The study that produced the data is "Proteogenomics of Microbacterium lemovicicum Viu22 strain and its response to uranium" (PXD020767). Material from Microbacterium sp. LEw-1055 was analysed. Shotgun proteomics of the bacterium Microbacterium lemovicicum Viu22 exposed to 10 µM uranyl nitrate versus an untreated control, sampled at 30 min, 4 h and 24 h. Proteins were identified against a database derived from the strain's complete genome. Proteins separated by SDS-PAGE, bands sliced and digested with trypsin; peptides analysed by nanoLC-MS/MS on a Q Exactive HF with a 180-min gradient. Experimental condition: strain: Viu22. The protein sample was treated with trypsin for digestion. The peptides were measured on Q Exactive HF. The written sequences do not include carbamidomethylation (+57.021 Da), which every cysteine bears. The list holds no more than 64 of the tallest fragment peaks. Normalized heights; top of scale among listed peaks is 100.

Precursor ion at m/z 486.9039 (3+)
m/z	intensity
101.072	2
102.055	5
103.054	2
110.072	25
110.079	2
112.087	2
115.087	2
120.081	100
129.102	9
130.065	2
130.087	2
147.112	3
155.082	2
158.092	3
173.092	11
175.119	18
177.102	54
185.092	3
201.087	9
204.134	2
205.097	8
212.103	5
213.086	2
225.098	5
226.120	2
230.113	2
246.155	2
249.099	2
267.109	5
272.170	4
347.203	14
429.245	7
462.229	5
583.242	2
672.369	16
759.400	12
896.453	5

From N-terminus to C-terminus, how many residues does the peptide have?
14 residues long.

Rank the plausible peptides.
GFGATEHSPIDATR
Confidence: confident

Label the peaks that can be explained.
| m/z | ion |
|---|---|
| 102.055 | imm E |
| 110.072 | imm H |
| 112.087 | imm R-NH3 |
| 120.081 | imm F |
| 155.082 | int AT-H2O |
| 158.092 | y1-NH3 |
| 173.092 | int AT |
| 175.119 | y1 |
| 177.102 | a2 |
| 185.092 | int SP |
| 205.097 | b2 |
| 212.103 | int GAT-H2O |
| 225.098 | int HS |
| 230.113 | int GAT |
| 249.099 | int EH-H2O |
| 267.109 | int EH |
| 347.203 | y3 |
| 462.229 | y4 |
| 672.369 | y6 |
| 759.400 | y7 |
| 896.453 | y8 |

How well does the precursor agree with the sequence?
Since the calculated m/z is 486.9039, the error works out to 0.0 ppm.

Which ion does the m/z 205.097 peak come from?
At m/z 205.097 the ion is b2, which denotes the first 2 residues (GF), charge 1+.

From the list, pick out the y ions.
y1, y3, y4, y6, y7 and y8.